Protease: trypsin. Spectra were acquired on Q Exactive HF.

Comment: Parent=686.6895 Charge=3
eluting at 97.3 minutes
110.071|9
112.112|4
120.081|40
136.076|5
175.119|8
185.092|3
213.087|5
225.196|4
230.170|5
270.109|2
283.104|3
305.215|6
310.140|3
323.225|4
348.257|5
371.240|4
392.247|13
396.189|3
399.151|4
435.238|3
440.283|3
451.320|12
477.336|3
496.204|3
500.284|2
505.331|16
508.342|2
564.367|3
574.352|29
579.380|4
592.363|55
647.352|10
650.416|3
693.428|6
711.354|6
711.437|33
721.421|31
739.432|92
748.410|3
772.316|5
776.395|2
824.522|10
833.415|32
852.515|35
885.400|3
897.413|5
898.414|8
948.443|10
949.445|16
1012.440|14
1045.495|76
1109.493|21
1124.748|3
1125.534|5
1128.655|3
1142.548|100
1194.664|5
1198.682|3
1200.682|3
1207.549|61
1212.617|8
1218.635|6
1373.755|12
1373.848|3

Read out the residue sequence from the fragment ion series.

Converting the precursor at m/z 686.6895 (3+) to neutral mass gives 2057.047 Da.

We read the y series from the C-terminus, starting from water plus a proton (19.018):
y1 175.119: +156.101 = R
y3 435.238: +260.119 = a mass that would fit L/I + M(+15.99), or P + Y
y5 711.354: +276.116 = a mass that would fit E + F
y7 897.413: +186.059 = a mass that would fit A + D, or E + G
y8 1012.440: +115.027 = D
y9 1109.493: +97.053 = P
Mass difference, last y ion to MH+: 948.56 = an unread stretch

Reading from the N-terminal end, the b series starts at a proton (1.007):
b1 392.247: +391.240 = S with the terminal +304.21
b2 505.331: +113.084 = L/I
b3 592.363: +87.032 = S
b4 739.432: +147.069 = F
b5 852.515: +113.083 = L/I

Given the precursor mass, the b ion at 852.515 and the y ion at 1109.493 break bonds that are 97.05 apart: P

The steps fix [TMTpro]-SLSFLPPD[186.059 Da][276.116 Da][260.119 Da]R, where a mass stands for residues that they leave open. Leu and Ile weigh the same, so both are written L.

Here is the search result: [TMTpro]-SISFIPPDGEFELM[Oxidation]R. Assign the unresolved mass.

186.059: GE, 186.064 by calculation
276.116: FE, 276.111 by calculation
260.119: LM[Oxidation], 260.119 by calculation
Total: 2057.046 Da calculated, 2057.047 Da from the precursor.

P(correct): 99%
Interpreted peaks: 120.081 -> imm. F, 175.119 -> y1, 185.092 -> internal PD-CO, 213.087 -> internal PD, 270.109 -> internal PDG, 305.215 -> cleaved tag, 310.140 -> internal PPD, 371.240 -> y3-CH4SO, 392.247 -> b1, 399.151 -> internal PDGE, 435.238 -> y3, 477.336 -> a2, 496.204 -> internal PPDGE, 500.284 -> y4-CH4SO, 505.331 -> b2, 564.367 -> a3, 574.352 -> b3-H2O, 592.363 -> b3, 647.352 -> y5-CH4SO, 711.354 -> y5, 711.437 -> a4, 721.421 -> b4-H2O, 739.432 -> b4, 776.395 -> y6-CH4SO, 824.522 -> a5, 833.415 -> y7-CH4SO, 852.515 -> b5, 897.413 -> y7, 948.443 -> y8-CH4SO, 1012.440 -> y8, 1045.495 -> y9-CH4SO, 1109.493 -> y9, 1142.548 -> y10-CH4SO